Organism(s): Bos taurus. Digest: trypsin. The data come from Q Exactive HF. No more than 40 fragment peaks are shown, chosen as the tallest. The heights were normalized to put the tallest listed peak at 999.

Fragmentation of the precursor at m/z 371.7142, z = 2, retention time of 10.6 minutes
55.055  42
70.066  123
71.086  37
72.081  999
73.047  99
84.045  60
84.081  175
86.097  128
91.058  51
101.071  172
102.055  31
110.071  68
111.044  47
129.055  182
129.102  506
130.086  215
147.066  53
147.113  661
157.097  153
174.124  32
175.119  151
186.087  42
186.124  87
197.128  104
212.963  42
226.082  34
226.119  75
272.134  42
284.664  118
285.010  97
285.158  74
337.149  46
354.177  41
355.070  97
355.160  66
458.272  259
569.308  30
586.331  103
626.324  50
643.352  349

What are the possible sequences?
#1 VGQSPVR, 90%

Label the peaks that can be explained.
70.066  immonium P
72.081  immonium V
84.045  immonium Q-NH3
101.071  immonium Q
129.102  a2
157.097  b2
175.119  y1
186.087  int GQ
197.128  int PV
284.664  y5-H2O^2
285.158  b3
354.177  b4-H2O
355.160  b4-NH3
458.272  y4
569.308  y5-NH3
586.331  y5
626.324  y6-NH3
643.352  y6

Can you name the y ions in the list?
y1, y4, y5 and y6.

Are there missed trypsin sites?
None.